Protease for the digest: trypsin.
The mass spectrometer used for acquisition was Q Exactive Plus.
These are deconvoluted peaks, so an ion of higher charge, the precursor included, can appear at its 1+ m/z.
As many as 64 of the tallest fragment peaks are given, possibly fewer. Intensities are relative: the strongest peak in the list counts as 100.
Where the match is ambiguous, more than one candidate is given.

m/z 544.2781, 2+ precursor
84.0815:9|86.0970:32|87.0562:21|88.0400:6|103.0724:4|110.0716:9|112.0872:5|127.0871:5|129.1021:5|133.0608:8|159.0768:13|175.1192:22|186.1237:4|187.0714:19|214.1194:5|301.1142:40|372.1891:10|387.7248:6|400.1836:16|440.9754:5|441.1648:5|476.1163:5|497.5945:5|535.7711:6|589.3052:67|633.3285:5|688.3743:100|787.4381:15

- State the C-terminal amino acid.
  Arginine (R).

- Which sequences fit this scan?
  DANVVSQAQR, probability 99%

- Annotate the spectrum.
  {"175.1192": "y1", "589.3052": "y5", "688.3743": "y6", "787.4381": "y7", "187.0714": "b2", "301.1142": "b3", "400.1836": "b4", "88.0400": "a1", "159.0768": "a2", "372.1891": "a4", "186.1237": "internal NV-CO", "214.1194": "internal NV", "87.0562": "immonium N", "112.0872": "immonium R-NH3"}

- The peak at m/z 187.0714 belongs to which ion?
  That's b2 at m/z 187.0714, in other words the first 2 residues (DA), charge 1+.

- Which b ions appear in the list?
  b2, b3 and b4.